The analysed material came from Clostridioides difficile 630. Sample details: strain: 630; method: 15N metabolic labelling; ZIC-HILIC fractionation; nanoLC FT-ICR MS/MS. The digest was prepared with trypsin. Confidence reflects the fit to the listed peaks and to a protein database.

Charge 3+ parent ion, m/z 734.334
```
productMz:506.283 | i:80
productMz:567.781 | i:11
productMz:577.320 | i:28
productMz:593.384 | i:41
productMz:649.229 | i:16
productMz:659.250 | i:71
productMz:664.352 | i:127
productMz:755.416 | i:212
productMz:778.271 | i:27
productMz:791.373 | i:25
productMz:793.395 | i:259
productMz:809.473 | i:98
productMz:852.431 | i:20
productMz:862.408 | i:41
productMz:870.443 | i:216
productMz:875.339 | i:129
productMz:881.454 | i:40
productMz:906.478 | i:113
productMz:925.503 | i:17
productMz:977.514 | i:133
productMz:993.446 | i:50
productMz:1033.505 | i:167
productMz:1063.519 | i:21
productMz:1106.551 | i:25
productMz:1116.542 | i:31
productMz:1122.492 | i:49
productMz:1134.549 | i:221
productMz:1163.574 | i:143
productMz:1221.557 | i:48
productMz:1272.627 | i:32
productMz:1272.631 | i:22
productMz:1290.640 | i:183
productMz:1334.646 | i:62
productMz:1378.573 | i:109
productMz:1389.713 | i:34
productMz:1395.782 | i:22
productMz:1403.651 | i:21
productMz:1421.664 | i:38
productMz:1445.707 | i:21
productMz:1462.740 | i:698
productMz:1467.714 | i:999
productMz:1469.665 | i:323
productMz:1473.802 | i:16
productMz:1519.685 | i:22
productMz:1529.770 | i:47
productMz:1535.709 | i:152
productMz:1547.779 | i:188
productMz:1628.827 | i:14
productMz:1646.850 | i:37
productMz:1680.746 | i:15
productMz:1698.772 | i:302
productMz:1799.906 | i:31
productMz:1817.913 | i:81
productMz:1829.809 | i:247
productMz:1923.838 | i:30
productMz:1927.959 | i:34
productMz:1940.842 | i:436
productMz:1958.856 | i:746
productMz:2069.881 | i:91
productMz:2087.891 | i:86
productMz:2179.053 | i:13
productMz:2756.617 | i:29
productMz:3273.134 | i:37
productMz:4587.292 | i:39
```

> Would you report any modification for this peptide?
No reportable modification.

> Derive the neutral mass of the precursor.
2199.980 Da = 3 × (m/z − 1.00728).

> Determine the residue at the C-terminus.
Arginine, written R.

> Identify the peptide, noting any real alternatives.
IEEMYNEEGEAIESAPHPR
Estimated confidence: confident, 99%

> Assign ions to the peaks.
506.283 (y4), 577.320 (y5), 664.352 (y6), 793.395 (y7), 906.478 (y8), 977.514 (y9), 1106.551 (y10), 1163.574 (y11), 1421.664 (y13), 1535.709 (y14), 1698.772 (y15), 1829.809 (y16), 1958.856 (y17), 2087.891 (y18), 1403.651 (y13-H2O), 1680.746 (y15-H2O), 1940.842 (y17-H2O), 2069.881 (y18-H2O)

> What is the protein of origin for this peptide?
Peptidase, U32 family (CD630_12280, Q18B88), residues 370 to 388.

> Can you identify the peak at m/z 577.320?
The peak at m/z 577.320 belongs to y5, i.e. the last 5 residues (APHPR), charge 1+.

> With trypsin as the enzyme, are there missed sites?
No.

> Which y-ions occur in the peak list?
y4, y5, y6, y7, y8, y9, y10, y11, y13, y14, y15, y16, y17 and y18.